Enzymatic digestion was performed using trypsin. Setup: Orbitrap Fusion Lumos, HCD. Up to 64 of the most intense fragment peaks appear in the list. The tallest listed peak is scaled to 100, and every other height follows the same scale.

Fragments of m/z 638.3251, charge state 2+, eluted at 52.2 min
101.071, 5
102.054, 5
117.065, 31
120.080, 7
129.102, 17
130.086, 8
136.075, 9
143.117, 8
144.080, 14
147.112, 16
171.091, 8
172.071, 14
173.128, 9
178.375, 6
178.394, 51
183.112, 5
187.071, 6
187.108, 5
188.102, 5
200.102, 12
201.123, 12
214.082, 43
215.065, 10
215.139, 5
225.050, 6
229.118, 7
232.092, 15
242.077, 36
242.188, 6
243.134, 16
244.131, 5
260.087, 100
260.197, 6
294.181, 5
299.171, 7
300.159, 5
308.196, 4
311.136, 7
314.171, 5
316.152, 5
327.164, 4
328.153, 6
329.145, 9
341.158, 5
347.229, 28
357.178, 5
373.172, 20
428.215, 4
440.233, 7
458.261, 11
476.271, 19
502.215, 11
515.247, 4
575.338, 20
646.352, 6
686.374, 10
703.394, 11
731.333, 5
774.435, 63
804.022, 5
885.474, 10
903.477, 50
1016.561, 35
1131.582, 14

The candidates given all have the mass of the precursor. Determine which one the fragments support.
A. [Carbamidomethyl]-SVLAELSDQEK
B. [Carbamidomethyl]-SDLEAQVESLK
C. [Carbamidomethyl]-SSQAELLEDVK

B

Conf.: 0.85
Annotated peaks: 101.071: immonium Q, 102.054: immonium E, 117.065: a1, 129.102: y1-H2O, 130.086: y1-NH3, 147.112: y1, 173.128: internal SL-CO, 183.112: internal SL-H2O, 200.102: internal AQ, 201.123: internal SL, 215.139: internal LE-CO, 229.118: internal DL, 232.092: a2, 242.077: b2-H2O, 242.188: y2-H2O, 243.134: internal LE, 260.087: b2, 260.197: y2, 299.171: internal AQV, 311.136: internal EAQ-H2O, 314.171: internal LEA, 316.152: internal VES, 329.145: internal EAQ, 347.229: y3, 357.178: internal QVE, 373.172: b3, 428.215: internal EAQV, 458.261: y4-H2O, 476.271: y4, 502.215: b4, 575.338: y5, 686.374: y6-NH3, 703.394: y6, 774.435: y7, 885.474: y8-H2O, 903.477: y8, 1016.561: y9, 1131.582: y10